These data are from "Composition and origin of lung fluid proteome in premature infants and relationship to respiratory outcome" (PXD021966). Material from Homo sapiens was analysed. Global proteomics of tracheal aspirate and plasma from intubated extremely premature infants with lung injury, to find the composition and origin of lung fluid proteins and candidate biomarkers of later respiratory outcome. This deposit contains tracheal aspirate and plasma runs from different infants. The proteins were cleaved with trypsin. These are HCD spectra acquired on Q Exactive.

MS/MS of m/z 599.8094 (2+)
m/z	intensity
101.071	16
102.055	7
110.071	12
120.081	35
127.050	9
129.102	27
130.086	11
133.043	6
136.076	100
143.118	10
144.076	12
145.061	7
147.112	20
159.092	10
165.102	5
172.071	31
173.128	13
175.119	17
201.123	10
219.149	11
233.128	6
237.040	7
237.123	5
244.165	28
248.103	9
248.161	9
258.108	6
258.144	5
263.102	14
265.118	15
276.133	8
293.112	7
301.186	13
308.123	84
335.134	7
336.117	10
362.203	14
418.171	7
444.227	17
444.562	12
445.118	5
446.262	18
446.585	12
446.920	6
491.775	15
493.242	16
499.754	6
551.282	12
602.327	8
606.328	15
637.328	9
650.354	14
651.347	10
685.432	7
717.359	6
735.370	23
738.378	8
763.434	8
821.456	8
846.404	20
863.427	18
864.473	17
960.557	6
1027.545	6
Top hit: [Carbamidomethyl]-GGYTLVSGYPK [favoured]
Annotated peaks: [(147.112, "y1"), (244.165, "y2"), (551.282, "y5"), (650.354, "y6"), (763.434, "y7"), (1027.545, "y9"), (172.071, "b2"), (335.134, "b3"), (735.370, "b7"), (129.102, "y1-H2O"), (130.086, "y1-NH3"), (418.171, "b4-H2O"), (717.359, "b7-H2O"), (144.076, "a2"), (308.123, "int(SGY)"), (136.076, "immonium Y")]